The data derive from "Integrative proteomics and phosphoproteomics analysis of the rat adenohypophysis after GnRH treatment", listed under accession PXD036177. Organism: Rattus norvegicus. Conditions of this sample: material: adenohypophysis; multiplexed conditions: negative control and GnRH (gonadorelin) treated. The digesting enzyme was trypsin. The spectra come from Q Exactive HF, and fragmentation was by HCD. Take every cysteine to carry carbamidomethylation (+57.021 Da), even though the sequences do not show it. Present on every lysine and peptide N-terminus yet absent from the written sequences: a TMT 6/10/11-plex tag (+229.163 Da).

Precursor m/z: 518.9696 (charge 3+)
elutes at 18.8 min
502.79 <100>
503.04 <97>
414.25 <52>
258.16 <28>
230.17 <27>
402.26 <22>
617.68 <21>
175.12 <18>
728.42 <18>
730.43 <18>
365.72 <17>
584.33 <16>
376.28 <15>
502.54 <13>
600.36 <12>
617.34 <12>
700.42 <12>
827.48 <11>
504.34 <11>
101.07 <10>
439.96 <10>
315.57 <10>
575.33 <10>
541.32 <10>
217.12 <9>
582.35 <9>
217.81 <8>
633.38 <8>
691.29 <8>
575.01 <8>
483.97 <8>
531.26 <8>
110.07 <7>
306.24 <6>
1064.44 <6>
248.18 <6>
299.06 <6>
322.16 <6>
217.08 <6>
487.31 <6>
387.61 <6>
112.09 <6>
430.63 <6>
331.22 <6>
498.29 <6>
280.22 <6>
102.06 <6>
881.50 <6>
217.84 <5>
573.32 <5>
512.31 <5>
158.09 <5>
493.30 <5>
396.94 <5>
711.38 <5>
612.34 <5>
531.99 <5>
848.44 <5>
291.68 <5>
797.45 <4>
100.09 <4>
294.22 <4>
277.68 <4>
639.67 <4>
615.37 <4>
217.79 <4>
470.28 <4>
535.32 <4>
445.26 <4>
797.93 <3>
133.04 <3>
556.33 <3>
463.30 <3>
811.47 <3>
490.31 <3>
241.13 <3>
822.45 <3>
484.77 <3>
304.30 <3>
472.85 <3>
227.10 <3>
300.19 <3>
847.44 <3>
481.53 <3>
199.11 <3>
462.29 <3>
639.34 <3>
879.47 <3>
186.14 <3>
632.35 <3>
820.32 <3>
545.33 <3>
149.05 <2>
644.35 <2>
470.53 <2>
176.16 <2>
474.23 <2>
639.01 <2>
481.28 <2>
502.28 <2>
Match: TAPTQPPEQK
Confidence: 99%
Elemental formula: C63[13C]8H117N15[15N]2O21
Backbone bonds with an ion: 8 of 9
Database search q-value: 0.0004
Measured neutral mass: 1553.887 Da
Residues whose order the peaks leave open: P3-T4
Explained peaks:
- y1 +K, 376.28
- y2 +Q, 504.34
- y3 +E, 633.38
- y4 +P, 730.43
- y4^2+, 365.72
- y5 +P, 827.48
- y5^2+, 414.25
- b1 +T, 331.22
- b2 +A, 402.26
- b4 +PT, 600.36
- b5 +Q, 728.42
- y2-NH3, 487.31
- y3-H2O, 615.37
- b4-H2O, 582.35
- a5, 700.42
- imm. Q, 101.07
- imm. E, 102.06
- cleaved tag, 230.17